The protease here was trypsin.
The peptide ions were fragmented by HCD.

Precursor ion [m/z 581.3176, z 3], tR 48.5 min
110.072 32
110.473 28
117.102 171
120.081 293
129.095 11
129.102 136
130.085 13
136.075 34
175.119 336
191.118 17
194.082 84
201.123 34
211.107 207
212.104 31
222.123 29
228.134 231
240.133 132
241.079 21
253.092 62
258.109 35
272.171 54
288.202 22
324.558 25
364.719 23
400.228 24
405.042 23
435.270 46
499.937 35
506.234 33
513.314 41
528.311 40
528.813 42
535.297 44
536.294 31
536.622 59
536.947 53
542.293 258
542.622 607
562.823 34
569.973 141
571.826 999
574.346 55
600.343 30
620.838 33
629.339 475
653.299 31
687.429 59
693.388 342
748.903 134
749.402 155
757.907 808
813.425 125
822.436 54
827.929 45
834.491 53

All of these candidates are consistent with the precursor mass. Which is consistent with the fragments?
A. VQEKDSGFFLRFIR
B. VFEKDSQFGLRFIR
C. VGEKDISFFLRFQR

Option: A; peptide: VQEKDSGFFLRFIR. b and y ions that find a matching peak: 9 for A, 3 for B and 1 for C.

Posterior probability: 99%
Assigned peaks:
ion	m/z
imm. F	120.081
y1	175.119
b2-17	211.107
b2	228.134
QE internal	258.109
y2	288.202
y3	435.270
y8(2+)	528.311
y8(2+) 13C	528.813
y9-18(2+)	562.823
y9(2+)	571.826
y4-17	574.346
y10(2+)	629.339
y5-17	687.429
y11(2+)	693.388
y12-18(2+)	748.903
y12-17(2+)	749.402
y12(2+)	757.907
y13-17(2+)	813.425
y6-17	834.491